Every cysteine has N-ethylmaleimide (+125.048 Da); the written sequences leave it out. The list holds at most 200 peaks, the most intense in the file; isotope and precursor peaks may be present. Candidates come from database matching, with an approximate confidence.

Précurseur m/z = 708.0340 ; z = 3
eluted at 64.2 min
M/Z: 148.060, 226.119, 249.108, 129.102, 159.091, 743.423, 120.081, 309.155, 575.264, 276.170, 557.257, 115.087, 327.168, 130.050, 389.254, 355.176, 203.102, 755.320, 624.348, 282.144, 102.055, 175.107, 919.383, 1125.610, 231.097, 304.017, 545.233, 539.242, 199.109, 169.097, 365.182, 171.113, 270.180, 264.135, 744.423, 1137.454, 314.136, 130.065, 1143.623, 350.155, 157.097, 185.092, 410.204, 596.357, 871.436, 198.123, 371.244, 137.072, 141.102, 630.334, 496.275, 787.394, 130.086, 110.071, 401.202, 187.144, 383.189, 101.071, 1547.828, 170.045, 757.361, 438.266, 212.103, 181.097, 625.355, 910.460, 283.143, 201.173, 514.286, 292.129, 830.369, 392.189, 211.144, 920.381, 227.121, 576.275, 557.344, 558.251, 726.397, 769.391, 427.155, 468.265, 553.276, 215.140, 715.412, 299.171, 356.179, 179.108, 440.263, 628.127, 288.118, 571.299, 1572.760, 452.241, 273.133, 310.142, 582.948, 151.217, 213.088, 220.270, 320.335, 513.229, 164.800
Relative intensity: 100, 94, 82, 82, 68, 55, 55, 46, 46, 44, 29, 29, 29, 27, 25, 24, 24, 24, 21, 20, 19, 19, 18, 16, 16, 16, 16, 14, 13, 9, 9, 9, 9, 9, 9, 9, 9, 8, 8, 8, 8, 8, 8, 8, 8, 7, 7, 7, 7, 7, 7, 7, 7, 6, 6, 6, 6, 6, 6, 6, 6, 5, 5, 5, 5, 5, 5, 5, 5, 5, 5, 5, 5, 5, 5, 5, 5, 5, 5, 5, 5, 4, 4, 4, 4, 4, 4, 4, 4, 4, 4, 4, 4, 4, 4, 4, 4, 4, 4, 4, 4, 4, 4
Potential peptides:
#1 FKLPAWPTTTIGSFPQTTE: 99%
Precursor error: +0.9 ppm
Bonds covered: 9 of 18
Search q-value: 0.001
Protein: 5-methyltetrahydropteroyltriglutamate--homocysteine methyltransferase (metE, Q8X8L5)
Observed mass: 2121.080 Da
Residues the ladder does not order: F1-K2, P4-A5, P7-T10, I11-F14, P15-Q16
Fragment matches:
y1	148.060
y2	249.108
y3	350.155
y5	575.264
b2	276.170
b3	389.254
b5	557.344
b6	743.423
b10	1143.623
b14	1547.828
y1-H2O	130.050
y2-H2O	231.097
y5-H2O	557.257
b3-H2O	371.244
b6-NH3	726.397
b10-H2O	1125.610
internal PA-CO	141.102
internal PA	169.097
internal IG	171.113
internal TT-CO	175.107
internal PT-H2O	181.097
internal TT-H2O	185.092
internal TI-CO	187.144
internal PQ-CO	198.123
internal PT	199.109
internal TT	203.102
internal LP	211.144
internal TI	215.140
internal PQ	226.119
internal GSF	292.129
internal PQT-H2O	309.155
internal PQT	327.168
internal PAW	355.176
internal PTTT	401.202
internal PTTTI	514.286
internal PAWPT	553.276
imm. Q	101.071
imm. E	102.055
imm. F	120.081
imm. W	159.091
internal PQ isotope	227.121
internal PAW isotope	356.179
b6 isotope	744.423

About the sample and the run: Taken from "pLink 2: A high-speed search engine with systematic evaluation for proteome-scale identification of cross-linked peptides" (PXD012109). The sample derives from Escherichia coli. Recorded for this sample: material: periplasmic proteins; medium: M9 medium; mixed: unlabeled and 15N-labeled cells; fraction: 7. Proteolysis: trypsin. Mass spectrometer: Q Exactive. Fragmentation method: HCD.